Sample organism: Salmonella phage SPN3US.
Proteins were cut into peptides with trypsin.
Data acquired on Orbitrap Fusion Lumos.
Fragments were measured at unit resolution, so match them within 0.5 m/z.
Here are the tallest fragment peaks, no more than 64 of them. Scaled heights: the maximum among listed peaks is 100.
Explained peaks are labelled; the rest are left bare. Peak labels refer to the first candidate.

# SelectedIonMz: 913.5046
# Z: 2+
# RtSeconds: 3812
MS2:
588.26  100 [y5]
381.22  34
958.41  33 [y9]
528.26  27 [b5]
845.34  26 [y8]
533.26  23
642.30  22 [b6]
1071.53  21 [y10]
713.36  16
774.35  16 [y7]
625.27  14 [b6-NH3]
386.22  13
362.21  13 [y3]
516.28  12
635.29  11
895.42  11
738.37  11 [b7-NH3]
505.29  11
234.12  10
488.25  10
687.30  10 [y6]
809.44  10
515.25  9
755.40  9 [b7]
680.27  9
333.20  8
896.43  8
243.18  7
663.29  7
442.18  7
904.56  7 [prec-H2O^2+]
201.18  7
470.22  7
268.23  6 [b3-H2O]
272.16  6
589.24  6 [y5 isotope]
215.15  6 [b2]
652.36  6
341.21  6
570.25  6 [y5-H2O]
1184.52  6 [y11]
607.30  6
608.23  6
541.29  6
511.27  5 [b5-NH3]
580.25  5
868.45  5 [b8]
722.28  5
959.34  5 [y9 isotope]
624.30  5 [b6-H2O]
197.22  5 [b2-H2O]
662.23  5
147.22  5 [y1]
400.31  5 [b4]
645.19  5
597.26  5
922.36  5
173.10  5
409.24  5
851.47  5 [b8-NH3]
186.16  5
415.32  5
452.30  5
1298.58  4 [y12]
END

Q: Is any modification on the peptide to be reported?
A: No reportable modification.

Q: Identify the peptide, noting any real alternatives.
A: ITANQNLIIASVPESQK [99%]

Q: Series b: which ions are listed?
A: b2, b4, b5, b6, b7 and b8.

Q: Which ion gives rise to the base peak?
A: The ion at m/z 588.26 is y5, corresponding to the last 5 residues (PESQK), charge 1+.

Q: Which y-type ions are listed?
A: y1, y3, y5, y6, y7, y8, y9, y10, y11 and y12.